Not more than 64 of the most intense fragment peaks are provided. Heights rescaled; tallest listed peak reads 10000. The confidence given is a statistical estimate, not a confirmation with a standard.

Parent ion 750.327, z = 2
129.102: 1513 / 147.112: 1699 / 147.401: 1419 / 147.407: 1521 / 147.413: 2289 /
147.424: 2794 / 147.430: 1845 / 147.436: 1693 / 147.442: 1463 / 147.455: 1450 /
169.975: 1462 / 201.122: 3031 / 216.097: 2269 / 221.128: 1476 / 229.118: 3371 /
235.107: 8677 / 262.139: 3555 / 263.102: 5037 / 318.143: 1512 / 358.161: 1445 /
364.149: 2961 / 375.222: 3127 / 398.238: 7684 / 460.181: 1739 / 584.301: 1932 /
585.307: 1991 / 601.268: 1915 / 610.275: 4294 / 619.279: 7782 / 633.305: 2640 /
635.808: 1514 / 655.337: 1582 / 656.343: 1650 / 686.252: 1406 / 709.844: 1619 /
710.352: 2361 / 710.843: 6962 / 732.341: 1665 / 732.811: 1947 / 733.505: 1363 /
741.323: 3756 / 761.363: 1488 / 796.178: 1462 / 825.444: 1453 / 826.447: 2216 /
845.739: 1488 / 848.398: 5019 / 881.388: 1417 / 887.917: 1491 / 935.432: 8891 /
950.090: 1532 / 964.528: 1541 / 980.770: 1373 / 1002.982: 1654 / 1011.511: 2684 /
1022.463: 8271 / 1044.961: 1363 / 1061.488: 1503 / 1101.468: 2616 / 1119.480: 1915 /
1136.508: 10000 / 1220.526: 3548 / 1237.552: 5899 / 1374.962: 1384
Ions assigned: 129.102 [y1-H2O]; 147.112 [y1]; 201.122 [int ID-CO]; 216.097 [int TN]; 229.118 [int ID]; 235.107 [a2]; 262.139 [y2]; 263.102 [b2]; 358.161 [int EID]; 364.149 [b3]; 375.222 [y3]; 460.181 [b4-H2O]; 610.275 [y11-H2O^2]; 619.279 [y11^2]; 633.305 [y5]; 741.323 [precursor-H2O^2]; 761.363 [y6]; 848.398 [y7]; 935.432 [y8]; 1022.463 [y9]; 1119.480 [y10-NH3]; 1136.508 [y10]; 1237.552 [y11]
Ranked matches:
1. DFTNSSSQEEIDK (prob. 99%)
Formula: C61H94N16O28; Monoisotopic mass: 1498.6423 Da; Observed mass: 1498.639 Da; Order not shown by the fragments: D1-F2

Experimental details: Sample conditions: run type: standard. Fragmented by HCD. Origin: chemical peptide synthesis.